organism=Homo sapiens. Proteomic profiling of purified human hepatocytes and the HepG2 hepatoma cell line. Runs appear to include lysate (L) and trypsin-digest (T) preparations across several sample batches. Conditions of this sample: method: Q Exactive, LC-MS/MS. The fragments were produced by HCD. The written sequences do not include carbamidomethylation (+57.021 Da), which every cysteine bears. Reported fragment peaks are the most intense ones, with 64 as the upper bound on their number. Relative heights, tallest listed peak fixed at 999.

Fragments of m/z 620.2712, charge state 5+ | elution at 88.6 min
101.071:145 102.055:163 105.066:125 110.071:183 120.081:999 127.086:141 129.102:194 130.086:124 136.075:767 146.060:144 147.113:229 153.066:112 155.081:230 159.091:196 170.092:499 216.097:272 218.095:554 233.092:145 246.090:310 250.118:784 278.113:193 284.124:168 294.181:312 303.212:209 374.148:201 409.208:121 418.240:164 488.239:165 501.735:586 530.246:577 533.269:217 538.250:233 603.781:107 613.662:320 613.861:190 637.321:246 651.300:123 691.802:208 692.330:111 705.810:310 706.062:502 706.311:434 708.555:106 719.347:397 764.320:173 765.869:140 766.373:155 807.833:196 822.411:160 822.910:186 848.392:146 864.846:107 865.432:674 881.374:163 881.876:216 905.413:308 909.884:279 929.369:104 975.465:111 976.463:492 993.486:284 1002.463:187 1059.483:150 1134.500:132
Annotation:
| m/z | ion |
|---|---|
| 147.113 | y(1)+ |
| 303.212 | y(2)+ |
| 418.240 | y(3)+ |
| 533.269 | y(4)+ |
| 719.347 | y(5)+ |
| 848.392 | y(6)+ |
| 905.413 | y(7)+ |
| 1002.463 | y(8)+ |
| 501.735 | y(8)++ |
| 1059.483 | y(9)+ |
| 530.246 | y(9)++ |
| 603.781 | y(10)++ |
| 278.113 | b(2)+ |
| 129.102 | y(1)-H2O+ |
| 130.086 | y(1)-NH3+ |
| 250.118 | a(2)+ |
| 284.124 | PGE internal |
| 102.055 | Imm-E |
| 110.071 | Imm-H |
| 120.081 | Imm-F |
| 136.075 | Imm-Y |
| 159.091 | Imm-W |
Top hit: NYGPGHGYDGEERAVSDSFGPGEWDDRK
Probability correct: 0.90
Chemical formula: C133H185N39O48; Taxon: Homo sapiens